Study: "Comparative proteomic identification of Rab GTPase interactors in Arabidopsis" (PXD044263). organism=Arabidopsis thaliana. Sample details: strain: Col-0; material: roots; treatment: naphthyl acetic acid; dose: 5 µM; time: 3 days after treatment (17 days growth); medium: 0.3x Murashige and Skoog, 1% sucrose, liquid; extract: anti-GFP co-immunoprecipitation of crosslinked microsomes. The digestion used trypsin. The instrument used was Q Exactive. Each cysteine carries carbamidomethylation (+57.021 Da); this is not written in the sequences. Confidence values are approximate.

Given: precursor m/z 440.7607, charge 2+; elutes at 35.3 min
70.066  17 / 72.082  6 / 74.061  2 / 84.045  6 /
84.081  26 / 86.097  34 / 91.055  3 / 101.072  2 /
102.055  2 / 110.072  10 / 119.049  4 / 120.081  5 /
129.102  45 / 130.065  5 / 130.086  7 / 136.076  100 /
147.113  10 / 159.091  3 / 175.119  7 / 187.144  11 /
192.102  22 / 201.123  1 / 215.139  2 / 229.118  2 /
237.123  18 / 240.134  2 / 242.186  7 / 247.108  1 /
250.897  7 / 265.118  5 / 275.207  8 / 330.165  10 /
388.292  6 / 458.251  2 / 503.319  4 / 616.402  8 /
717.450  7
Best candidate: YTLDLKK
How sure: 0.99
Could also be: none
Precursor mass error: +0.3 ppm
Explained intensity: 75%
Bond coverage: 6 of 6
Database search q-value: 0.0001
Measured neutral mass: 879.507 Da
Interpreted peaks: 74.06 imm(T); 84.08 imm(K-NH3); 86.10 imm(L/I); 129.10 y(1)-H2O; 130.09 y(1)-NH3; 136.08 imm(Y); 147.11 y(1); 187.14 int TL-CO; 201.12 int LD-CO; 215.14 int TL; 229.12 int LD; 237.12 a(2); 242.19 int LK; 247.11 b(2)-H2O; 265.12 b(2); 275.21 y(2); 330.17 int TLD; 388.29 y(3); 503.32 y(4); 616.40 y(5); 717.45 y(6)